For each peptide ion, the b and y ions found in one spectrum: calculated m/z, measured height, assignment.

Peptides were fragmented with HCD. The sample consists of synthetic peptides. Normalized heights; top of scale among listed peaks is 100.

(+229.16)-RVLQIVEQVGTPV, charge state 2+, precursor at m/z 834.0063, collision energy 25
  m/z 215.14, int 66, label y_2
  m/z 316.19, int 6, label y_3
  m/z 373.21, int 1, label y_4
  m/z 386.27, int 1, label b_1
  m/z 472.28, int 2, label y_5
  m/z 534.34, int 3, label b_7²⁺
  m/z 598.37, int 13, label b_8²⁺
  m/z 600.34, int 2, label y_6
  m/z 647.91, int 22, label b_9²⁺
  m/z 676.42, int 18, label b_10²⁺
  m/z 726.94, int 100, label b_11²⁺
  m/z 729.38, int 1, label y_7
  m/z 775.47, int 1, label b_12²⁺
  m/z 839.57, int 3, label b_5
  m/z 938.63, int 4, label b_6
  m/z 1067.68, int 4, label b_7
  m/z 1195.74, int 2, label b_8
  m/z 1294.80, int 4, label b_9
  m/z 1351.83, int 3, label b_10
  m/z 1452.87, int 16, label b_11

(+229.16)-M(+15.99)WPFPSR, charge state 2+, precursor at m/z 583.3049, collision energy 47
  m/z 175.12, int 100, label y_1
  m/z 262.15, int 5, label y_2
  m/z 359.20, int 40, label y_3
  m/z 377.21, int 27, label b_1
  m/z 506.27, int 12, label y_4
  m/z 563.28, int 15, label b_2
  m/z 603.32, int 53, label y_5
  m/z 789.40, int 18, label y_6

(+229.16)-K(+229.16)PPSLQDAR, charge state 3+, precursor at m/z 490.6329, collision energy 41
  m/z 175.12, int 49, label y_1
  m/z 246.16, int 100, label y_2
  m/z 294.22, int 17, label b_1²⁺
  m/z 342.74, int 4, label b_2²⁺
  m/z 393.71, int 4, label y_7²⁺
  m/z 434.79, int 16, label b_4²⁺
  m/z 442.24, int 2, label y_8²⁺
  m/z 555.36, int 5, label b_6²⁺
  m/z 587.43, int 12, label b_1
  m/z 612.87, int 19, label b_7²⁺
  m/z 689.36, int 8, label y_6
  m/z 786.41, int 12, label y_7
  m/z 883.46, int 32, label y_8

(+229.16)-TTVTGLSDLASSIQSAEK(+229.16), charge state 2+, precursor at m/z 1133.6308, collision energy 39
  m/z 331.22, int 57, label b_1
  m/z 376.28, int 100, label y_1
  m/z 432.27, int 98, label b_2
  m/z 505.32, int 46, label y_2
  m/z 531.33, int 78, label b_3
  m/z 576.36, int 40, label y_3
  m/z 632.38, int 54, label b_4
  m/z 663.39, int 69, label y_4
  m/z 689.40, int 64, label b_5
  m/z 791.45, int 47, label y_5
  m/z 802.49, int 45, label b_6
  m/z 889.52, int 18, label b_7
  m/z 904.53, int 20, label y_6
  m/z 991.56, int 24, label y_7
  m/z 1004.55, int 94, label b_8
  m/z 1078.59, int 38, label y_8
  m/z 1117.63, int 28, label b_9
  m/z 1149.63, int 28, label y_9
  m/z 1188.67, int 25, label b_10
  m/z 1262.72, int 33, label y_10
  m/z 1275.70, int 11, label b_11
  m/z 1362.73, int 11, label b_12
  m/z 1377.74, int 9, label y_11
  m/z 1464.77, int 19, label y_12
  m/z 1475.82, int 4, label b_13
  m/z 1577.86, int 3, label y_13
  m/z 1603.87, int 5, label b_14
  m/z 1634.88, int 8, label y_14
  m/z 1735.93, int 8, label y_15

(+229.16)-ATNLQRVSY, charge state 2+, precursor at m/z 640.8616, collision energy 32
  m/z 182.08, int 20, label y_1
  m/z 269.11, int 35, label y_2
  m/z 301.21, int 37, label b_1
  m/z 368.18, int 3, label y_3
  m/z 402.26, int 19, label b_2
  m/z 457.27, int 100, label b_6²⁺
  m/z 506.81, int 27, label b_7²⁺
  m/z 516.30, int 82, label b_3
  m/z 524.28, int 13, label y_4
  m/z 550.32, int 50, label b_8²⁺
  m/z 629.38, int 89, label b_4
  m/z 652.34, int 13, label y_5
  m/z 757.44, int 45, label b_5
  m/z 765.43, int 15, label y_6
  m/z 879.47, int 27, label y_7
  m/z 980.52, int 54, label y_8

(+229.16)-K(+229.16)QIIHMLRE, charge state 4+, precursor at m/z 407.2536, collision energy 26
  m/z 148.06, int 1, label y_1
  m/z 274.65, int 4, label y_4²⁺
  m/z 294.22, int 3, label b_1²⁺
  m/z 304.16, int 2, label y_2
  m/z 343.18, int 24, label y_5²⁺
  m/z 358.25, int 48, label b_2²⁺
  m/z 360.24, int 18, label b_5³⁺
  m/z 399.72, int 2, label y_6²⁺
  m/z 403.92, int 2, label b_6³⁺
  m/z 414.79, int 95, label b_3²⁺
  m/z 417.25, int 27, label y_3
  m/z 441.62, int 1, label b_7³⁺
  m/z 471.33, int 100, label b_4²⁺
  m/z 539.86, int 23, label b_5²⁺
  m/z 548.29, int 63, label y_4
  m/z 605.38, int 1, label b_6²⁺
  m/z 685.35, int 38, label y_5
  m/z 798.43, int 3, label y_6

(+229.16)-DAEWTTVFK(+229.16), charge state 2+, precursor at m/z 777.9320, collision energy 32
  m/z 345.20, int 56, label b_1
  m/z 376.28, int 62, label y_1
  m/z 416.23, int 31, label b_2
  m/z 523.34, int 85, label y_2
  m/z 545.28, int 100, label b_3
  m/z 622.41, int 31, label y_3
  m/z 723.46, int 48, label y_4
  m/z 731.36, int 50, label b_4
  m/z 824.51, int 59, label y_5
  m/z 832.40, int 34, label b_5
  m/z 933.45, int 33, label b_6
  m/z 1010.59, int 48, label y_6
  m/z 1032.52, int 36, label b_7
  m/z 1139.63, int 17, label y_7
  m/z 1179.59, int 20, label b_8
  m/z 1210.67, int 23, label y_8

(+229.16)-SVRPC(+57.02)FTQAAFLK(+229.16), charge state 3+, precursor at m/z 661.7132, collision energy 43
  m/z 286.69, int 7, label b_3²⁺
  m/z 317.20, int 19, label b_1
  m/z 335.22, int 3, label b_4²⁺
  m/z 376.28, int 100, label y_1
  m/z 415.23, int 4, label b_5²⁺
  m/z 416.27, int 19, label b_2
  m/z 489.36, int 55, label y_2
  m/z 539.29, int 9, label b_7²⁺
  m/z 572.37, int 9, label b_3
  m/z 603.32, int 38, label b_8²⁺
  m/z 636.43, int 39, label y_3
  m/z 638.84, int 34, label b_9²⁺
  m/z 674.36, int 28, label b_10²⁺
  m/z 707.47, int 30, label y_4
  m/z 747.89, int 6, label b_11²⁺
  m/z 778.50, int 22, label y_5
  m/z 784.43, int 12, label y_11²⁺
  m/z 906.56, int 4, label y_6
  m/z 1007.61, int 2, label y_7
  m/z 1077.57, int 4, label b_7
  m/z 1276.67, int 3, label b_9
  m/z 1347.70, int 3, label b_10
  m/z 1411.76, int 2, label y_10
  m/z 1494.77, int 2, label b_11

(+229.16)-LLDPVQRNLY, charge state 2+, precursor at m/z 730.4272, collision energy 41
  m/z 182.08, int 1, label y_1
  m/z 343.25, int 20, label b_1
  m/z 456.34, int 12, label b_2
  m/z 526.33, int 3, label b_7²⁺
  m/z 565.31, int 3, label y_4
  m/z 571.37, int 67, label b_3
  m/z 583.35, int 2, label b_8²⁺
  m/z 668.42, int 8, label b_4
  m/z 693.37, int 3, label y_5
  m/z 767.49, int 12, label b_5
  m/z 792.44, int 2, label y_6
  m/z 889.49, int 100, label y_7
  m/z 895.55, int 3, label b_6
  m/z 1004.52, int 2, label y_8
  m/z 1117.60, int 3, label y_9

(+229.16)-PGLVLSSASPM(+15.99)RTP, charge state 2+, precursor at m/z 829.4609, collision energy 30
  m/z 116.07, int 4, label y_1
  m/z 217.12, int 12, label y_2
  m/z 327.22, int 3, label b_1
  m/z 373.22, int 14, label y_3
  m/z 384.24, int 27, label b_2
  m/z 497.33, int 89, label b_3
  m/z 596.40, int 79, label b_4
  m/z 617.31, int 17, label y_5
  m/z 704.34, int 11, label y_6
  m/z 709.48, int 61, label b_5
  m/z 721.41, int 63, label b_12²⁺
  m/z 771.93, int 100, label b_13²⁺
  m/z 796.51, int 34, label b_6
  m/z 862.41, int 16, label y_8
  m/z 883.55, int 17, label b_7
  m/z 949.44, int 25, label y_9
  m/z 954.58, int 27, label b_8
  m/z 1041.61, int 63, label b_9
  m/z 1062.52, int 30, label y_10
  m/z 1161.59, int 20, label y_11
  m/z 1331.70, int 5, label y_13

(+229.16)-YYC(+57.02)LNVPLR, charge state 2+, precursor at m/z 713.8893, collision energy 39
  m/z 175.12, int 99, label y_1
  m/z 385.26, int 44, label y_3
  m/z 393.23, int 54, label b_1
  m/z 484.32, int 16, label y_4
  m/z 556.30, int 25, label b_2
  m/z 598.37, int 15, label y_5
  m/z 711.45, int 10, label y_6
  m/z 716.33, int 51, label b_3
  m/z 829.41, int 32, label b_4
  m/z 871.48, int 26, label y_7
  m/z 943.45, int 100, label b_5
  m/z 1034.55, int 41, label y_8
  m/z 1042.52, int 38, label b_6

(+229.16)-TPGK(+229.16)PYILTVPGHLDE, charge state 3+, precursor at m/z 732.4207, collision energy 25
  m/z 148.06, int 2, label y_1
  m/z 263.09, int 1, label y_2
  m/z 331.22, int 6, label b_1
  m/z 376.17, int 4, label y_3
  m/z 421.78, int 6, label b_4²⁺
  m/z 513.23, int 6, label y_4
  m/z 551.84, int 2, label b_6²⁺
  m/z 570.25, int 2, label y_5
  m/z 608.38, int 8, label b_7²⁺
  m/z 664.92, int 10, label b_8²⁺
  m/z 667.30, int 63, label y_6
  m/z 715.44, int 28, label b_9²⁺
  m/z 764.98, int 100, label b_10²⁺
  m/z 766.37, int 2, label y_7
  m/z 813.51, int 1, label b_11²⁺
  m/z 842.02, int 15, label b_12²⁺
  m/z 910.55, int 7, label b_13²⁺
  m/z 933.02, int 4, label y_15²⁺
  m/z 980.50, int 1, label y_9